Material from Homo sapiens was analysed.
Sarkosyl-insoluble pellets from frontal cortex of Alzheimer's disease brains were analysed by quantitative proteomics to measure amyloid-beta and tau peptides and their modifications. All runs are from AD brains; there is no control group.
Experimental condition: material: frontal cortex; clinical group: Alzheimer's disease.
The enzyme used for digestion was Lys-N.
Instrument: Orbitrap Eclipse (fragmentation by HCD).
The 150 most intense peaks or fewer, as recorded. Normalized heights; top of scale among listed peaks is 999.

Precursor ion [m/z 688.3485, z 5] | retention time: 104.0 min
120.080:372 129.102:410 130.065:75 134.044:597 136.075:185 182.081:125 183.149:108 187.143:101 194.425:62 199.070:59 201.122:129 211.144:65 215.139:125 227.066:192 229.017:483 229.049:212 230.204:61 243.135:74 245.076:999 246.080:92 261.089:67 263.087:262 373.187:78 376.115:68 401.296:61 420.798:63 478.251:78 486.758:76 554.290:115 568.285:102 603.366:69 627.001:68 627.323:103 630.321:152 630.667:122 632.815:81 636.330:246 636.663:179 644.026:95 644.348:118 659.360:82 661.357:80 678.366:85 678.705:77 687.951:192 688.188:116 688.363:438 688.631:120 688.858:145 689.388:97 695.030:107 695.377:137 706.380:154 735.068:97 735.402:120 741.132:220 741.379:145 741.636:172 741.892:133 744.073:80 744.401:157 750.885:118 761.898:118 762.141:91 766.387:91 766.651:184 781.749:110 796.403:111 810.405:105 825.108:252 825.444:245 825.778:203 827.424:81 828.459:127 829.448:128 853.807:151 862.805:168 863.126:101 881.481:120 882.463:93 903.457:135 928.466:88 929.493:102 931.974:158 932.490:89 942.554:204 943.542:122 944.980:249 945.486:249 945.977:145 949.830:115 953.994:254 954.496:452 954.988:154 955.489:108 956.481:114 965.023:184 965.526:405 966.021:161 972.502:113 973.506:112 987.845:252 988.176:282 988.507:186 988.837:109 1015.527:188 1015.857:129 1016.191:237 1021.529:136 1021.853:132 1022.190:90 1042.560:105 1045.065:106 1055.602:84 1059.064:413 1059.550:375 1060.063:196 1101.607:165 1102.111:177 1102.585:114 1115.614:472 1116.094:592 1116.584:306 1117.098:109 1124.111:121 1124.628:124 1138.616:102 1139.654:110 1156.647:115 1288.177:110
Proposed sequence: KERISEQTYQLSRWTPIIKDIMEDTIED
Probability: 90%
Other possibilities: none in contention
Modifications: none
Molecular formula: C150H241N39O51S
Precursor error: -3.6 ppm
Matched intensity: 35%
Bond coverage: 12 of 27
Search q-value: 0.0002
Interpreted peaks: 134.044: y1; 136.075: immonium Y; 245.076: y2-H2O; 246.080: y2-H2O M+1; 263.087: y2; 376.115: int. MED; 478.251: b8-NH3^2; 486.758: b8^2; 568.285: b9^2; 636.330: b15^3; 636.663: b15^3 M+1; 706.380: b17^3; 744.073: b18^3; 744.401: b18^3 M+1; 766.387: y13^2; 825.108: b20^3; 825.444: b20^3 M+1; 825.778: b20^3 M+2; 862.805: b21^3; 903.457: b14^2; 944.980: b15-H2O^2; 945.486: b15-H2O^2 M+1; 953.994: b15^2; 954.496: b8-H2O; 972.502: b8; 973.506: b8 M+1; 987.845: b24^3; 988.176: b24^3 M+1; 988.507: b24^3 M+2; 988.837: b24^3 M+3; 1021.529: b25^3; 1059.064: b17^2; 1115.614: b18^2